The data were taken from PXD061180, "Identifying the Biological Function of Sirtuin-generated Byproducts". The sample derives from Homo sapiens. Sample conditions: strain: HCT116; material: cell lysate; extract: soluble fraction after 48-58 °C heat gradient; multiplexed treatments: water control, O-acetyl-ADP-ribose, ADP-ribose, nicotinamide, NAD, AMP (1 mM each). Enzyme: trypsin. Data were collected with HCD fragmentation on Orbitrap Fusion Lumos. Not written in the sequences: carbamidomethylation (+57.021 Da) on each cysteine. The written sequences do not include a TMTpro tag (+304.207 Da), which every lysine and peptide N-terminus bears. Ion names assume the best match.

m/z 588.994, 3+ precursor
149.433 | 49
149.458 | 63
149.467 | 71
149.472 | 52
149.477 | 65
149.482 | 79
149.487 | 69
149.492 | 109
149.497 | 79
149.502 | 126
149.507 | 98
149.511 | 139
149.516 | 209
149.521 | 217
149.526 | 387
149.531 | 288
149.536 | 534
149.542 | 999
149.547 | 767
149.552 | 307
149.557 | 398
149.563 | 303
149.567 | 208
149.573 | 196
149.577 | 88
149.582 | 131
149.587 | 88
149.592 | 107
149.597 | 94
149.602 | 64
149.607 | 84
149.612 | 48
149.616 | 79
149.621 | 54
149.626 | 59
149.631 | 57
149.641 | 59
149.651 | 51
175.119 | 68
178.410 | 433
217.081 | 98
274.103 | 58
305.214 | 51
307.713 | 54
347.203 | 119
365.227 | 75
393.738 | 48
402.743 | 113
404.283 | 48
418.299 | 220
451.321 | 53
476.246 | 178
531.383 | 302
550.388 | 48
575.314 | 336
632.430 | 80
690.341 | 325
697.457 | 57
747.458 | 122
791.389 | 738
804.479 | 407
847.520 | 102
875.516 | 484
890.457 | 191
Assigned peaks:
175.119 → y1
347.203 → y3
476.246 → y4
575.314 → y5
690.341 → y6
791.389 → y7
890.457 → y8
418.299 → b1
531.383 → b2
632.430 → b3
747.458 → b4
804.479 → b5
875.516 → b6
847.520 → a6
274.103 → int. TDG
305.214 → intact tag
ID: LLTDGAVTDVEATR (0.99)
Theoretical neutral mass: 1763.9590 Da
Intensity explained: 32%
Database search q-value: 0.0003
Species: Homo sapiens